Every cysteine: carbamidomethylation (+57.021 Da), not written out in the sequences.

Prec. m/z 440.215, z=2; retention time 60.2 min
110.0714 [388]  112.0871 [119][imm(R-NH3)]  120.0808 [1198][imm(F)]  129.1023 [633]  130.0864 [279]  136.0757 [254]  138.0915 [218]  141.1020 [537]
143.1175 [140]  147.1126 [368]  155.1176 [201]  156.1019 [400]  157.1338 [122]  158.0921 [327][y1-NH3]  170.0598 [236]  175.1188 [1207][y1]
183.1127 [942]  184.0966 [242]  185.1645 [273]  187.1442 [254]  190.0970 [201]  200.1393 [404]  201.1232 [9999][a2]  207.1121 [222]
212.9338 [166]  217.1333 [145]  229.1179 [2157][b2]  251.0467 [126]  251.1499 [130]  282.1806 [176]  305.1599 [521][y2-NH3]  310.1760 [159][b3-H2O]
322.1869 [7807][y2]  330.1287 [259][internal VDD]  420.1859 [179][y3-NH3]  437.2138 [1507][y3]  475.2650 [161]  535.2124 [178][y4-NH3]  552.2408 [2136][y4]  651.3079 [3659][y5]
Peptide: DLVDDFR
Probability: 0.99
PTMs: none
Elemental formula: C38H58N10O14
Monoisotopic mass: 878.4134 Da
Matched intensity: 81%
Bond coverage: 5 of 6
Precursor neutral mass: 878.415 Da

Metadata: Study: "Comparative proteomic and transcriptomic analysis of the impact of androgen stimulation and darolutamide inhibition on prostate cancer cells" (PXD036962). The sample is from Homo sapiens. Sample details: strain: VCaP; material: prostate cancer cell line. Peptides were generated by digestion with trypsin. Instrument: Q Exactive Plus (fragmentation by HCD).